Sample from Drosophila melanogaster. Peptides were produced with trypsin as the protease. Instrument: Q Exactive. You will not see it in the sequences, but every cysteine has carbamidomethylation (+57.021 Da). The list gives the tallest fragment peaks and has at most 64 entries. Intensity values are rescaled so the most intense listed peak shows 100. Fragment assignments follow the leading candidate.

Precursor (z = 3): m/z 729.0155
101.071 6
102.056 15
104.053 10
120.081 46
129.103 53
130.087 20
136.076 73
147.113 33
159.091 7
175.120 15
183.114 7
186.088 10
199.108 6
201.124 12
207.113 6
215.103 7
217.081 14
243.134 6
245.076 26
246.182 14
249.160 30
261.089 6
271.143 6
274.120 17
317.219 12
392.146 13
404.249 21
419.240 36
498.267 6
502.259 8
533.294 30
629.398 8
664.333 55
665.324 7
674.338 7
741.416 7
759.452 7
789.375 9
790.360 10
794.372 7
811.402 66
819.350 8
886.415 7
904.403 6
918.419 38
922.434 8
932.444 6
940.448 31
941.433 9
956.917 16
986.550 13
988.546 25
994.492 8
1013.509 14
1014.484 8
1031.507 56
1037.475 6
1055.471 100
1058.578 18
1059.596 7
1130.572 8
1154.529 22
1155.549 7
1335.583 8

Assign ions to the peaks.
1055.471 y9 | 136.076 imm(Y) | 811.402 y7 | 1031.507 b9 | 664.333 y6 | 129.103 y1-H2O | 120.081 imm(F) | 918.419 b8 | 147.113 y1 | 940.448 y8 | 533.294 y5 | 245.076 internal DE | 1154.529 y10 | 404.249 y4 | 130.087 y1-NH3 | 102.056 imm(E) | 246.182 y2 | 1013.509 b9-H2O | 217.081 internal ES | 392.146 internal DEF | 317.219 y3 | 104.053 imm(M) | 789.375 b7 | 1014.484 b9-NH3 | 1130.572 b10 | 922.434 y8-H2O | 215.103 internal VD | 794.372 y7-NH3 | 183.114 b4-NH3^2 | 243.134 internal EL | 261.089 internal ME | 1037.475 y9-H2O

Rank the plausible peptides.
  VKGPEYDELVDEFMESAVK: 0.99

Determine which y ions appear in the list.
y1, y2, y3, y4, y5, y6, y7, y8, y9 and y10.

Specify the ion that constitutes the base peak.
m/z 1055.471: y9, the last 9 residues (DEFMESAVK), charge 1+.

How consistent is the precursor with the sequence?
m/z (calc) = 729.0172; error = -2.3 ppm.